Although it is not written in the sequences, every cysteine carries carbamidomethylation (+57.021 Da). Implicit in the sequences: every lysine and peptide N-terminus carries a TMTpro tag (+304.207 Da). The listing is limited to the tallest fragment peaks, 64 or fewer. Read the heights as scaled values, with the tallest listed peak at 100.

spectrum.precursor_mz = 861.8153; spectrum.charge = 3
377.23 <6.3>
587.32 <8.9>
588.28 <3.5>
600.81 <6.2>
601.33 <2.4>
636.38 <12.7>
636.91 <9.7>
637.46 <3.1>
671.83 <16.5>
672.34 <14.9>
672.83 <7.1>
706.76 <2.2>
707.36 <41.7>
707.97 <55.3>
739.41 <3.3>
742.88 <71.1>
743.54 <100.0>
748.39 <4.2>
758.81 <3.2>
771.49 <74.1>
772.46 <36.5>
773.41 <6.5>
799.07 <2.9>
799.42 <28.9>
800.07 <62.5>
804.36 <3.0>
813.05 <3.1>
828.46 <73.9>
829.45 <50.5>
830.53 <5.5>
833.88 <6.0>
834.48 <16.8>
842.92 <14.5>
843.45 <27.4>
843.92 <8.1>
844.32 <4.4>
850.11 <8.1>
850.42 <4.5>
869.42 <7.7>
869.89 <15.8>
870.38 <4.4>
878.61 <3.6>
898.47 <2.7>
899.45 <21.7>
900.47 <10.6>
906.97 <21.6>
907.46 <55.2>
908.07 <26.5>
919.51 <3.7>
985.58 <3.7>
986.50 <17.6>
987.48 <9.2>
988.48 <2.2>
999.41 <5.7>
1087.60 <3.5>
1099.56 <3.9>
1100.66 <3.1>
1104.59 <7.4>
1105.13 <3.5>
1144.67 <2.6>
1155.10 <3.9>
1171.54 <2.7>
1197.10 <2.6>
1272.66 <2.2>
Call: GETVIDPALAAAALSAGPSPLTTR (0.90)
PTMs: only the fixed ones; Calculated monoisotopic mass: 2582.4240 Da; Matched intensity: 56%; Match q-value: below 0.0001; Neutral mass: 2582.424 Da
Matched peaks:
y(3): 377.23
y(5): 587.32
y(5) isotope: 588.28
b(10) 2+: 636.38
b(11) 2+: 671.83
b(12) 2+: 707.36
b(13) 2+: 742.88
y(7): 771.49
y(7) isotope: 772.46
b(14) 2+: 799.42
b(5): 804.36
y(8): 828.46
y(8) isotope: 829.45
b(15) 2+: 843.45
b(16) 2+: 878.61
y(9): 899.45
y(9) isotope: 900.47
b(17) 2+: 907.46
b(6): 919.51
y(10): 986.50
y(10) isotope: 987.48
b(8): 1087.60
y(11): 1099.56
y(11) isotope: 1100.66

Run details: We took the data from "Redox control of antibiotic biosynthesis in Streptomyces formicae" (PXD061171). The biological material was derived from Streptomyces formicae. Sample details: material: whole-cell biomass; medium: SFM agar; time: 5 days growth. Proteins were digested with trypsin. Fragment spectra were generated by CID and measured on Orbitrap Eclipse. MS2 resolution: low (0.5 m/z tolerance).